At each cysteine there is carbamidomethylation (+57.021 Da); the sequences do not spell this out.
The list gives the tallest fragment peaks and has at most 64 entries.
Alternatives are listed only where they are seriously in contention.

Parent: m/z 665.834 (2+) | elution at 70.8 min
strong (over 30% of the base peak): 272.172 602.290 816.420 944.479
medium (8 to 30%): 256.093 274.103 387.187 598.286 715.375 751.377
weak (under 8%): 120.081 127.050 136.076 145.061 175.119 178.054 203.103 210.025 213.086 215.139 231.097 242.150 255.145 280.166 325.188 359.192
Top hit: [+43.0058]-TELQTITNDPR
Match confidence: fairly confident
Runners-up: none found
Modifications: carbamylation on the N-terminus
Intensity explained: 92%
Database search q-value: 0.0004
Species: Homo sapiens
Observed mass: 1329.653 Da
Order not fixed by the main ion series: T7-N8
Ions assigned: 145.061 b1, 175.119 y1, 213.086 int. DP, 215.139 int. TI, 242.150 int. LQ, 255.145 y2-NH3, 256.093 b2-H2O, 272.172 y2, 274.103 b2, 359.192 a3, 387.187 b3, 598.286 b5-H2O, 602.290 y5, 715.375 y6, 816.420 y7, 944.479 b8

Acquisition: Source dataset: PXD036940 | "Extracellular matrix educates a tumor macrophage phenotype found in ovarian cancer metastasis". The sample was taken from Homo sapiens. Protease: trypsin. Instrument used: Q Exactive.